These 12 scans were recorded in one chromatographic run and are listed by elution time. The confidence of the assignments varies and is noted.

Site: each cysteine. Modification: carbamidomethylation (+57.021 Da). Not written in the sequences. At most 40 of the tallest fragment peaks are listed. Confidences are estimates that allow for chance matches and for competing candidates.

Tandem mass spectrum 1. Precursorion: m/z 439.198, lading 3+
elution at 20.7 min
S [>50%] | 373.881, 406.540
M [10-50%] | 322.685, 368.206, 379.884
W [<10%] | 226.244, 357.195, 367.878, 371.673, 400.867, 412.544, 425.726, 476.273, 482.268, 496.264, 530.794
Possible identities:
* RIHS(ph)PFRS(ph)R: 0.60
Interpreted peaks: 371.673 -> y(5) 2+; 322.685 -> y(5)-H3PO4 2+; 476.273 -> b(4)-H3PO4; 406.540 -> precursor-H3PO4 3+

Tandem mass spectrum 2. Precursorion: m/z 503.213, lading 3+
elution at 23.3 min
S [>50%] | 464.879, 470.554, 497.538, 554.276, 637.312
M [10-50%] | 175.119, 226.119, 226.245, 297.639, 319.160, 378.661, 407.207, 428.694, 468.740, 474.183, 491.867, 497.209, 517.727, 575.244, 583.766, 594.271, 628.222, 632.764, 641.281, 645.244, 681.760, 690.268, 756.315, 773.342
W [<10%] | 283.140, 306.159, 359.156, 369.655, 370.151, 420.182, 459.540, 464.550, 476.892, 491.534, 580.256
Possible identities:
* KDDDGNKT(ph)FTMR: 0.99
Interpreted peaks: 175.119 -> y(1); 306.159 -> y(2); 407.207 -> y(3); 554.276 -> y(4); 517.727 -> y(8) 2+; 575.244 -> y(9) 2+; 690.268 -> y(11) 2+; 359.156 -> b(3); 474.183 -> b(4); 645.244 -> b(6); 773.342 -> b(7); 637.312 -> y(5)-H3PO4; 319.160 -> y(5)-H3PO4 2+; 468.740 -> y(8)-H3PO4 2+; 583.766 -> y(10)-H3PO4 2+; 641.281 -> y(11)-H3PO4 2+; 681.760 -> y(11)-NH3 2+; 226.119 -> b(2)-H2O; 628.222 -> b(6)-NH3; 756.315 -> b(7)-NH3; 378.661 -> b(7)-NH3 2+; 428.694 -> b(8)-H3PO4 2+; 470.554 -> precursor-H3PO4 3+; 497.209 -> precursor-H2O 3+; 497.538 -> precursor-NH3 3+

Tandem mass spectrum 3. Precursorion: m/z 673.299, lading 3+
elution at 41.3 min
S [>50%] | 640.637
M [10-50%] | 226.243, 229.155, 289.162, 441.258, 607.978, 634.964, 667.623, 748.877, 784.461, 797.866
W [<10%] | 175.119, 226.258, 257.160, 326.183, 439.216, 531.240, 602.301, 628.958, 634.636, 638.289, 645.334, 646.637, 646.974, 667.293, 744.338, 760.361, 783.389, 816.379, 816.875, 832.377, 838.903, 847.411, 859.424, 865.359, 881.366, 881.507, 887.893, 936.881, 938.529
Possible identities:
* KQS(ph)PTRVS(ph)DVDQIDNR: 0.98
Interpreted peaks: 175.119 -> y(1); 289.162 -> y(2); 645.334 -> y(5); 760.361 -> y(6); 859.424 -> y(7); 797.866 -> y(13) 2+; 881.366 -> y(14) 2+; 257.160 -> b(2); 439.216 -> b(7) 2+; 865.359 -> b(14) 2+; 748.877 -> y(13)-H3PO4 2+; 832.377 -> y(14)-H3PO4 2+; 936.881 -> y(15)-NH3 2+; 326.183 -> b(3)-H3PO4; 531.240 -> b(9)-H3PO4 2+; 638.289 -> b(11)-H3PO4 2+; 816.379 -> b(14)-H3PO4 2+; 640.637 -> precursor-H3PO4 3+; 667.293 -> precursor-H2O 3+; 667.623 -> precursor-NH3 3+; 816.875 -> b(14)-H3PO4 2+ 13C

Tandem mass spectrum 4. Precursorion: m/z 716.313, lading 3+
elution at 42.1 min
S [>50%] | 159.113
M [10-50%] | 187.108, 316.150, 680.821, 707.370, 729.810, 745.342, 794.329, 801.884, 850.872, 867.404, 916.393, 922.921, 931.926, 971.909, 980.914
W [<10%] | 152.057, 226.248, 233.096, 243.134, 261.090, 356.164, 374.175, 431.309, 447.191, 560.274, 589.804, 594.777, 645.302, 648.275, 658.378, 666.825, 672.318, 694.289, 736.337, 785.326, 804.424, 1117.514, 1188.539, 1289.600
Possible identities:
* SVEMLEATAS(ph)EDEEDRKK: 0.98
Interpreted peaks: 431.309 -> y(3); 804.424 -> y(6); 694.289 -> y(11) 2+; 729.810 -> y(12) 2+; 794.329 -> y(13) 2+; 850.872 -> y(14) 2+; 916.393 -> y(15) 2+; 980.914 -> y(16) 2+; 187.108 -> b(2); 316.150 -> b(3); 447.191 -> b(4); 560.274 -> b(5); 1117.514 -> y(9)-H3PO4; 1188.539 -> y(10)-H3PO4; 594.777 -> y(10)-H3PO4 2+; 1289.600 -> y(11)-H3PO4; 645.302 -> y(11)-H3PO4 2+; 680.821 -> y(12)-H3PO4 2+; 745.342 -> y(13)-H3PO4 2+; 785.326 -> y(13)-H2O 2+; 801.884 -> y(14)-H3PO4 2+; 867.404 -> y(15)-H3PO4 2+; 931.926 -> y(16)-H3PO4 2+; 971.909 -> y(16)-H2O 2+; 159.113 -> a(2); 233.096 -> int. EM-CO; 243.134 -> int. LE; 261.090 -> int. EM; 356.164 -> int. EML-H2O; 374.175 -> int. EML

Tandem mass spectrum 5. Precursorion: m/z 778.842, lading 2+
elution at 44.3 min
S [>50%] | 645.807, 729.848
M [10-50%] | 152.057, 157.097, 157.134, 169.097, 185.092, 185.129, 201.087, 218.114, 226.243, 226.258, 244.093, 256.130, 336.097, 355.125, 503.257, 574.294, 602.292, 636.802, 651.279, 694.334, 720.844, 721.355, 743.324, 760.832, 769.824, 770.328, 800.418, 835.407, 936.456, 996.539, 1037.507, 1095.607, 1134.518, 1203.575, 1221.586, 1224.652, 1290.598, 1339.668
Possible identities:
* APSPS(ph)TTNFAGSSPR: 0.95
Interpreted peaks: 503.257 -> y(5); 574.294 -> y(6); 835.407 -> y(8); 936.456 -> y(9); 1037.507 -> y(10); 651.279 -> y(12) 2+; 743.324 -> y(14) 2+; 169.097 -> b(2); 256.130 -> b(3); 1203.575 -> y(12)-H3PO4; 602.292 -> y(12)-H3PO4 2+; 1290.598 -> y(13)-H3PO4; 645.807 -> y(13)-H3PO4 2+; 694.334 -> y(14)-H3PO4 2+; 729.848 -> precursor-H3PO4 2+; 770.328 -> precursor-NH3 2+; 157.097 -> int. PS-CO; 185.092 -> int. PS
Probably mixed in: ALSTSKPDPVVEDQA, 2+, precursor 778.90. Ions: 185.129 -> b(2); 218.114 -> y(2); 800.418 -> b(8); 996.539 -> b(10); 1095.607 -> b(11); 1224.652 -> b(12); 1339.668 -> b(13)

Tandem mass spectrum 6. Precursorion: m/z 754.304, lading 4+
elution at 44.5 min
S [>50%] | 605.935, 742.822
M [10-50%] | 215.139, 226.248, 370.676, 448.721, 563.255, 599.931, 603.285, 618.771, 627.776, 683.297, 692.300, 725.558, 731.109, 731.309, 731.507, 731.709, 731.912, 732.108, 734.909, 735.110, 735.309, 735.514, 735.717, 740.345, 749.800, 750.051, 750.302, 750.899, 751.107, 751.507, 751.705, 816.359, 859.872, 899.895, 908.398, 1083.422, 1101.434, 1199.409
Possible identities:
* EKNS(ph)VSDDDEPSFTEEGGDGVHNEANR: 0.55
* EKNSVS(ph)DDDEPSFTEEGGDGVHNEANR: 0.35
The peaks do not settle the modification site.
Interpreted peaks (first sequence): 603.285 -> y(5); 740.345 -> y(6); 370.676 -> y(6) 2+; 448.721 -> y(8) 2+; 563.255 -> y(11) 2+; 627.776 -> y(12) 2+; 692.300 -> y(13) 2+; 742.822 -> y(14) 2+; 816.359 -> y(15) 2+; 859.872 -> y(16) 2+; 908.398 -> y(17) 2+; 605.935 -> y(17) 3+; 1199.409 -> b(10); 618.771 -> y(12)-H2O 2+; 683.297 -> y(13)-H2O 2+; 1101.434 -> b(10)-H3PO4; 749.800 -> precursor-H2O 4+; 750.051 -> precursor-NH3 4+; 750.302 -> precursor-NH3 4+ 13C

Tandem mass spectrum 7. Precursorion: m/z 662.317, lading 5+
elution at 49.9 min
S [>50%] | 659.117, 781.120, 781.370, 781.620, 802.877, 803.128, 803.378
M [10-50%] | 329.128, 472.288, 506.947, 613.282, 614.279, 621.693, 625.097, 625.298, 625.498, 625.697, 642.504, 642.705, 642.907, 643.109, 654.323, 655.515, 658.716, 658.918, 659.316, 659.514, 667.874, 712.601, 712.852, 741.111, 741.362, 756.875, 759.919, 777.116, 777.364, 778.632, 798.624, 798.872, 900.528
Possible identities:
* VSCNSQTLDHHQSKS(ph)PSSFSISAAAKPTVR: 0.25
* VS(ph)CNSQTLDHHQSKSPSSFSISAAAKPTVR: 0.10
* VSCNSQTLDHHQS(ph)KSPSSFSISAAAKPTVR: 0.10
* VSCNS(ph)QTLDHHQSKSPSSFSISAAAKPTVR: 0.05
The peaks do not settle the modification site.
Interpreted peaks (first sequence): 472.288 -> y(4); 900.528 -> y(9); 667.874 -> y(13) 2+; 759.919 -> y(15) 2+; 506.947 -> y(15) 3+; 625.097 -> y(28) 5+; 642.504 -> y(29) 5+; 329.128 -> b(3)-H2O; 658.716 -> precursor-H2O 5+; 658.918 -> precursor-NH3 5+; 625.298 -> y(28) 5+ 13C; 625.498 -> y(28) 5+ 13C2; 625.697 -> y(28) 5+ 13C3; 642.705 -> y(29) 5+ 13C; 642.907 -> y(29) 5+ 13C2; 643.109 -> y(29) 5+ 13C3; 659.117 -> precursor-NH3 5+ 13C; 659.316 -> precursor-NH3 5+ 13C2; 659.514 -> precursor-NH3 5+ 13C3

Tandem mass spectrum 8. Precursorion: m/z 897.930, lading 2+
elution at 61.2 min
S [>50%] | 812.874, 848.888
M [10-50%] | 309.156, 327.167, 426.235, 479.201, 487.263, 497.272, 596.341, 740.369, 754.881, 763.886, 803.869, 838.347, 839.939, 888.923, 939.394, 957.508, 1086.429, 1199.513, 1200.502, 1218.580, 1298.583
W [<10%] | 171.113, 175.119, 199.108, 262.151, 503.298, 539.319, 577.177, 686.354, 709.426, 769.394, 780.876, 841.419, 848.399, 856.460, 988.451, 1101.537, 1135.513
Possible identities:
* VAPTQVLM(ox)TPSS(ph)PQSR: 0.85
* VAPTQVLM(ox)TPS(ph)SPQSR: 0.10
The peaks do not settle the modification site.
Interpreted peaks (first sequence): 175.119 -> y(1); 262.151 -> y(2); 487.263 -> y(4); 838.347 -> y(7); 939.394 -> y(8); 1086.429 -> y(9); 1199.513 -> y(10); 1298.583 -> y(11); 812.874 -> y(14) 2+; 848.399 -> y(15) 2+; 171.113 -> b(2); 497.272 -> b(5); 596.341 -> b(6); 709.426 -> b(7); 856.460 -> b(8); 957.508 -> b(9); 740.369 -> y(7)-H3PO4; 841.419 -> y(8)-H3PO4; 988.451 -> y(9)-H3PO4; 1101.537 -> y(10)-H3PO4; 1135.513 -> y(10)-CH4SO; 763.886 -> y(14)-H3PO4 2+; 780.876 -> y(14)-CH4SO 2+; 803.869 -> y(14)-H2O 2+; 888.923 -> precursor-H2O 2+; 199.108 -> int. PT; 309.156 -> int. PTQ-H2O; 327.167 -> int. PTQ; 426.235 -> int. PTQV; 539.319 -> int. PTQVL; 686.354 -> int. PTQVLM(ox)

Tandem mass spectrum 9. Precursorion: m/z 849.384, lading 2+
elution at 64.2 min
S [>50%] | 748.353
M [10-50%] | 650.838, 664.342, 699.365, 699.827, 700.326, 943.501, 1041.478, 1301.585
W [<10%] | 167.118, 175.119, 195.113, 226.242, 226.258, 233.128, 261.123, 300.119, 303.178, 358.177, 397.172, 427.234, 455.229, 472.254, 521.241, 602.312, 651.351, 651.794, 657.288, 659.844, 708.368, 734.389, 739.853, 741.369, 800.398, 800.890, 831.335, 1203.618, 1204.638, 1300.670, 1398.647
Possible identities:
* SDPPPYPIS(ph)PTYQR: 0.99
Interpreted peaks: 175.119 -> y(1); 303.178 -> y(2); 664.342 -> y(5); 831.335 -> y(6); 1041.478 -> y(8); 521.241 -> y(8) 2+; 1301.585 -> y(10); 1398.647 -> y(11); 699.827 -> y(11) 2+; 748.353 -> y(12) 2+; 300.119 -> b(3); 397.172 -> b(4); 657.288 -> b(6); 943.501 -> y(8)-H3PO4; 472.254 -> y(8)-H3PO4 2+; 1203.618 -> y(10)-H3PO4; 602.312 -> y(10)-H3PO4 2+; 1300.670 -> y(11)-H3PO4; 650.838 -> y(11)-H3PO4 2+; 699.365 -> y(12)-H3PO4 2+; 800.398 -> precursor-H3PO4 2+; 167.118 -> int. PP-CO; 195.113 -> int. PP; 233.128 -> int. PY-CO; 261.123 -> int. PY; 358.177 -> int. PPY; 455.229 -> int. PPPY; 700.326 -> y(11) 2+ 13C

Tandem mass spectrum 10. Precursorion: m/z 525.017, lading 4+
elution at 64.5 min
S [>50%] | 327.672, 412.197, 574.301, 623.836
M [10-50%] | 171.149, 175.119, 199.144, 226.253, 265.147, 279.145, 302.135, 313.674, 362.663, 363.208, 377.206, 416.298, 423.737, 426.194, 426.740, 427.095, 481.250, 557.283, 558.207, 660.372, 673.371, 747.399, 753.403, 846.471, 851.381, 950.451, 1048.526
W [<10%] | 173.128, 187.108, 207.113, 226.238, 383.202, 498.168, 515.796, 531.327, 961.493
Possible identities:
* YARS(ph)PPVVVSDVSEDKLR: 0.99
Interpreted peaks: 175.119 -> y(1); 416.298 -> y(3); 531.327 -> y(4); 660.372 -> y(5); 747.399 -> y(6); 846.471 -> y(7); 423.737 -> y(7) 2+; 961.493 -> y(8); 481.250 -> y(8) 2+; 1048.526 -> y(9); 574.301 -> y(10) 2+; 383.202 -> y(10) 3+; 623.836 -> y(11) 2+; 673.371 -> y(12) 2+; 558.207 -> b(4); 851.381 -> b(7); 426.194 -> b(7) 2+; 950.451 -> b(8); 557.283 -> b(5)-H3PO4; 279.145 -> b(5)-H3PO4 2+; 327.672 -> b(6)-H3PO4 2+; 753.403 -> b(7)-H3PO4; 377.206 -> b(7)-H3PO4 2+; 426.740 -> b(8)-H3PO4 2+; 207.113 -> a(2); 171.149 -> int. VV-CO; 187.108 -> int. VS; 199.144 -> int. VV; 302.135 -> int. VSD

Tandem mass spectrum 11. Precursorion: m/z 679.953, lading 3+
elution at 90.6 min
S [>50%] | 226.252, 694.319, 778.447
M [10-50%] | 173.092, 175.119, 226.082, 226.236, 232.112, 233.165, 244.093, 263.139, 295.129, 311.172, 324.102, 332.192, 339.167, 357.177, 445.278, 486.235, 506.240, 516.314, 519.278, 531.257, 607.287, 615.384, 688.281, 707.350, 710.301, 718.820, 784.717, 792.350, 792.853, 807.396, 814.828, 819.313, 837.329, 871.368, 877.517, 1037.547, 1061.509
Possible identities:
* ENIFCSQAS(ph)NLSTEMAR: 0.98
Interpreted peaks: 175.119 -> y(1); 506.240 -> y(4); 607.287 -> y(5); 694.319 -> y(6); 807.396 -> y(7); 244.093 -> b(2); 357.177 -> b(3); 1061.509 -> y(10)-H3PO4; 531.257 -> y(10)-H3PO4 2+; 718.820 -> y(13)-H3PO4 2+; 792.350 -> y(14)-H3PO4 2+; 226.082 -> b(2)-H2O; 339.167 -> b(3)-H2O; 486.235 -> b(4)-H2O; 792.853 -> y(14)-H3PO4 2+ 13C
Probably mixed in: ATSESETMYCVYVAIGQK, 3+, precursor 679.65. Ions: 173.092 -> b(2); 332.192 -> y(3); 445.278 -> y(4); 516.314 -> y(5); 615.384 -> y(6); 778.447 -> y(7); 837.329 -> b(8); 877.517 -> y(8); 1037.547 -> y(9)

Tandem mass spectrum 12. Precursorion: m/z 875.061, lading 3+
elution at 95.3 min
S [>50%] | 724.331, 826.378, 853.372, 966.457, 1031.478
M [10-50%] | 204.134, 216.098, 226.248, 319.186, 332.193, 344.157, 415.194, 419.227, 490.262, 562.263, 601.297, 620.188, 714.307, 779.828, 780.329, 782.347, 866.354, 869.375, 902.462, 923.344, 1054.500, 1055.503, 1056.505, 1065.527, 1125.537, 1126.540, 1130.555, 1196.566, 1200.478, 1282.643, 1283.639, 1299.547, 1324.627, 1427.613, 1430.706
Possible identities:
* SQQAFGYSSEDVQMVIESM(ox)ASQGK: 0.99
Interpreted peaks: 204.134 -> y(2); 332.193 -> y(3); 419.227 -> y(4); 490.262 -> y(5); 724.331 -> y(7); 853.372 -> y(8); 966.457 -> y(9); 1065.527 -> y(10); 1196.566 -> y(11); 1324.627 -> y(12); 216.098 -> b(2); 344.157 -> b(3); 415.194 -> b(4); 562.263 -> b(5); 782.347 -> b(7); 869.375 -> b(8); 1200.478 -> b(11); 1299.547 -> b(12); 1427.613 -> b(13); 902.462 -> y(9)-CH4SO

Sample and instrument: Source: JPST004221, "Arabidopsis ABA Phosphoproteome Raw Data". Taxon: Arabidopsis thaliana. The sample: strain: Col-0; genotype: wild type; material: shoot; treatment: abscisic acid (ABA); dose: 50 µM; time: 90 min; extract: phosphopeptide enrichment (HAMMOC). Cleaved with trypsin. The measurements used Q Exactive as the mass spectrometer and HCD for fragmentation.